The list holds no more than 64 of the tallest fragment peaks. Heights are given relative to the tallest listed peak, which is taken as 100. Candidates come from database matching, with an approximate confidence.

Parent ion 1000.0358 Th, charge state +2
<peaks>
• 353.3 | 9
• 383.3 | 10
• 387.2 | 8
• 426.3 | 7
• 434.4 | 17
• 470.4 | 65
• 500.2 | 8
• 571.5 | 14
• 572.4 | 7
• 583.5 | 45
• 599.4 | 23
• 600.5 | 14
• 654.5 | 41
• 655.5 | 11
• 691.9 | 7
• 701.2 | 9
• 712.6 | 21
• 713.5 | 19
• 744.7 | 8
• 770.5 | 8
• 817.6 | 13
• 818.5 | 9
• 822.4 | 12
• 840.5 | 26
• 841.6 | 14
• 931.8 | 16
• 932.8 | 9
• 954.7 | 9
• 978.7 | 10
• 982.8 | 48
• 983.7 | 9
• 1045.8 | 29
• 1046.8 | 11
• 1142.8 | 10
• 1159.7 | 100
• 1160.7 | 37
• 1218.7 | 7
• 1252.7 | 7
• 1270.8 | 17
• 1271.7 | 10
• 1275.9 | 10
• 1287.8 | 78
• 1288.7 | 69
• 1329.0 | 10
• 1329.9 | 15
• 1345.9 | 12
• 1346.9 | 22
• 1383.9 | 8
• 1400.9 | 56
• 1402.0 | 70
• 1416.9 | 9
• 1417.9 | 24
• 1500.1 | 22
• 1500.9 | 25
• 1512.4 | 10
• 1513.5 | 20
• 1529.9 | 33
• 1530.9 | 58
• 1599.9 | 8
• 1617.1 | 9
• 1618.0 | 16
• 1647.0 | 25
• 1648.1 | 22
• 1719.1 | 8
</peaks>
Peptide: APAIFVIQNNNYAISTPR(+10), 99%
Modified residues: a heavy SILAC label on R18
Elemental formula: C84[13C]6H141N21[15N]4O26
Monoisotopic mass: 1998.0562 Da
Explained intensity: 64%
Organism: Staphylococcus aureus
Neutral mass: 1998.057 Da
Stretches of unproven order: A1-I4, T16-R18
Assigned peaks:
383.3 y3
470.4 y4
583.5 y5
654.5 y6
817.6 y7
931.8 y8
1159.7 y10
1287.8 y11
1400.9 y12
701.2 y12++
1500.1 y13
1647.0 y14
353.3 b4
599.4 b6
712.6 b7
840.5 b8
954.7 b9
1345.9 b12
1416.9 b13
1529.9 b14
1617.1 b15
1142.8 y10-NH3
1270.8 y11-NH3
1383.9 y12-NH3
691.9 y12-H2O++
1599.9 b15-NH3
571.5 a6
655.5 y6 13C
841.6 b8 13C
932.8 y8 13C
1160.7 y10 13C
1271.7 y11-NH3 13C
1288.7 y11 13C
1500.9 y13 13C
1648.1 y14 13C

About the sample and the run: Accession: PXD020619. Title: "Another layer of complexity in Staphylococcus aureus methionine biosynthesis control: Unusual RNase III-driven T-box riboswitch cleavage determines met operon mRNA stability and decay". This sample is of Staphylococcus aureus subsp. aureus str. Newman origin. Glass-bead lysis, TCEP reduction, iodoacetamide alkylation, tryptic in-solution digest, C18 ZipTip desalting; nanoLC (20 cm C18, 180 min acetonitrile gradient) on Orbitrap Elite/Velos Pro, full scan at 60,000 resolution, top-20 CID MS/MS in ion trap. Digestion of the proteins employed trypsin. Fragmentation was done with CID. Fragment m/z values are accurate only to about 0.5.